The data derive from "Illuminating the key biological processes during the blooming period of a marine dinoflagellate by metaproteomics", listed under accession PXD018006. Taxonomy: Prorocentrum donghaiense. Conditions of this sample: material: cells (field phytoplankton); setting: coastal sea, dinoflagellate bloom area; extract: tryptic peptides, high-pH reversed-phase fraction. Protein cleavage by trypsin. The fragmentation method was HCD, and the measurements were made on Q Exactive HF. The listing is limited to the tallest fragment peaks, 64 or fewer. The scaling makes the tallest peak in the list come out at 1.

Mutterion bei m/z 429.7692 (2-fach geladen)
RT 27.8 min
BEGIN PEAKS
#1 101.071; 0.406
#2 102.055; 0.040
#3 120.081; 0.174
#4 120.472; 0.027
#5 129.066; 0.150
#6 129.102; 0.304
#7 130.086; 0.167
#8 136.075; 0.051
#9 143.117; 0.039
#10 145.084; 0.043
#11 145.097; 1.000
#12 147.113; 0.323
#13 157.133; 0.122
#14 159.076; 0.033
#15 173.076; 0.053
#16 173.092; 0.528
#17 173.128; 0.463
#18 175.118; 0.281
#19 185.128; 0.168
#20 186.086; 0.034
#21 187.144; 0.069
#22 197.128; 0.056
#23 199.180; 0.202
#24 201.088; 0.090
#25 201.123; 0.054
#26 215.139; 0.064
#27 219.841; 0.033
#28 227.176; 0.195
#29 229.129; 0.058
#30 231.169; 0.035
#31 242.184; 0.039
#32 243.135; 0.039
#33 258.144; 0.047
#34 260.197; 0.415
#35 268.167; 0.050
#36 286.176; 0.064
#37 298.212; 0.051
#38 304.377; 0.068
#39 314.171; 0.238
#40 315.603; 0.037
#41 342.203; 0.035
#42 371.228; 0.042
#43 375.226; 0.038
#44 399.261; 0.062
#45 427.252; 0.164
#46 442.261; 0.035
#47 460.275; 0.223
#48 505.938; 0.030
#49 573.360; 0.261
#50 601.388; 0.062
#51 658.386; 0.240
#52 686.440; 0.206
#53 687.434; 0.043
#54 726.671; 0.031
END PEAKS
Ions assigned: 147.113 [y1 +K]; 260.197 [y2 +I]; 460.275 [y4 +AE]; 573.360 [y5 +I]; 686.440 [y6 +L]; 173.092 [b2 +TA]; 286.176 [b3 +L]; 399.261 [b4 +I]; 129.102 [y1-H2O]; 130.086 [y1-NH3]; 242.184 [y2-H2O]; 371.228 [y3-H2O]; 442.261 [y4-H2O]; 268.167 [b3-H2O]; 145.097 [a2]; 157.133 [int(AL-CO)]; 185.128 [int(AL)]; 199.180 [int(LI-CO)]; 201.088 [int(AE)]; 215.139 [int(EI-CO)]; 227.176 [int(LI)]; 243.135 [int(EI)]; 298.212 [int(ALI)]; 314.171 [int(IAE)]; 427.252 [int(LIAE)]; 102.055 [imm(E)]
Rank 1: TALIAEIK [99%]
Modifications: none; Precursor mass error: +1.9 ppm; Explained intensity: 65%; Backbone bonds with an ion: 5 of 7; From protein: Uncharacterized protein (PCOR1329_LOCUS15367, A0ABN9QVN4); Protein positions: 1012-1019; Precursor neutral mass: 857.524 Da; Order taken from the database: T1-A2, A5-E6